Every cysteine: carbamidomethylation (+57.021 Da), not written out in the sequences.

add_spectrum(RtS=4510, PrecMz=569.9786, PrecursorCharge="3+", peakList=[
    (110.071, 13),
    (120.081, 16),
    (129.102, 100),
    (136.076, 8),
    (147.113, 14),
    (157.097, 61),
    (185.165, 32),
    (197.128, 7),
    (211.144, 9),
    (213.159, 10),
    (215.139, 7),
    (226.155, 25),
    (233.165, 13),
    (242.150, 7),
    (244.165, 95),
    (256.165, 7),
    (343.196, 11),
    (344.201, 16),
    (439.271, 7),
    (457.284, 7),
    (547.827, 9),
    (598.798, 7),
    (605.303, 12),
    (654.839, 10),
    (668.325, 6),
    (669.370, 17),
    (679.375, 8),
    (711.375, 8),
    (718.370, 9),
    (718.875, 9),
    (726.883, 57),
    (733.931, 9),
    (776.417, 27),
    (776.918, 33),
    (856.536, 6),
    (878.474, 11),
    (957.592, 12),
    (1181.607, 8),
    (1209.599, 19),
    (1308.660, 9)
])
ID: (carb)-LVDNEHTVRPFIPK, 85%
Modified residues: carbamylation on the N-terminus
Molecular formula: C77H122N22O22
Monoisotopic mass: 1706.9104 Da
Error: +2.1 ppm
Intensity explained: 71%
Cleavages seen: 8 of 13
Source protein: Elongation factor 3 (A0A0F7SH72)
Location: 271-284
Observed mass: 1706.914 Da
Residues whose order the peaks leave open: N4-E5, V8-I12
Peak identities: {"147.113": "y1", "244.165": "y2", "856.536": "y7", "957.592": "y8", "547.827": "y9^2+", "669.370": "y11^2+", "726.883": "y12^2+", "776.417": "y13^2+", "157.097": "b1", "256.165": "b2", "226.155": "y2-18", "718.370": "y12-17^2+", "129.102": "a1", "343.196": "a3", "211.144": "int IP", "110.071": "immonium H", "120.081": "immonium F", "718.875": "y12-17^2+ isotope", "776.918": "y13^2+ isotope"}

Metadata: The biological material was derived from Phaffia rhodozyma. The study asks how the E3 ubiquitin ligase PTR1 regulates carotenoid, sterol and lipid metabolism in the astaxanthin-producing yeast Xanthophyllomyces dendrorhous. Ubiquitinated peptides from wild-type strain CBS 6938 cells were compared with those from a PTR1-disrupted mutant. Conditions of this sample: strain: CBS 6938; genotype: wild type; material: cells; time: 12 h culture; extract: K-ε-GG ubiquitin remnant peptide enrichment. The protein sample was treated with trypsin for digestion. Instrument used: Q Exactive HF-X. Fragmentation used: HCD.